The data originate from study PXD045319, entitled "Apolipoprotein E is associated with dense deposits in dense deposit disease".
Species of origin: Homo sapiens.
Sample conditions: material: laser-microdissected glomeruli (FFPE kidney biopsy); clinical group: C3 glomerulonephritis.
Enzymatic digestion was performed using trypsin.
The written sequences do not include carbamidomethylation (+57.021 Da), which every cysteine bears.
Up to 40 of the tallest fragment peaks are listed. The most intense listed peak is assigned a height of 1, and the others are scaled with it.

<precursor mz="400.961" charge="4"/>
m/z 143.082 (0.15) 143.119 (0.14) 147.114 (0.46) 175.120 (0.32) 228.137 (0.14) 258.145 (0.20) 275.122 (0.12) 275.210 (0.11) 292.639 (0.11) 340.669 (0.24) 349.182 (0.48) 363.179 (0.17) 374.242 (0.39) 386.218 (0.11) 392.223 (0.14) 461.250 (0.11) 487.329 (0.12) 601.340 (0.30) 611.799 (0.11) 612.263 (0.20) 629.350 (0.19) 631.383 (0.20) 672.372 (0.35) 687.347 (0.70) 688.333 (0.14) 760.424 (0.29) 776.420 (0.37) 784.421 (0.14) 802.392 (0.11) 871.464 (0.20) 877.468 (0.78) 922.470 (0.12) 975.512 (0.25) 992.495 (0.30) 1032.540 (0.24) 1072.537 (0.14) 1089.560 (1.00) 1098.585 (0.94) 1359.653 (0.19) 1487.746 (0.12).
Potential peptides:
1) LKHTEN[Deamidated]TFSRPGGR [95%]
Mods: deamidation on N6
Molecular formula: C68H109N23O22
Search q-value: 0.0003
Protein match: Caldesmon (CALD1, Q05682)
Organism: Homo sapiens
Measured neutral mass: 1599.815 Da
Order taken from the database: T4-E5, S9-R10, P11-G13
Fragment annotation:
ion	m/z
y1	175.120
y4	386.218
y6	629.350
y7	776.420
y8	877.468
y9	992.495
y11++	611.799
y12	1359.653
y12++++	340.669
y13	1487.746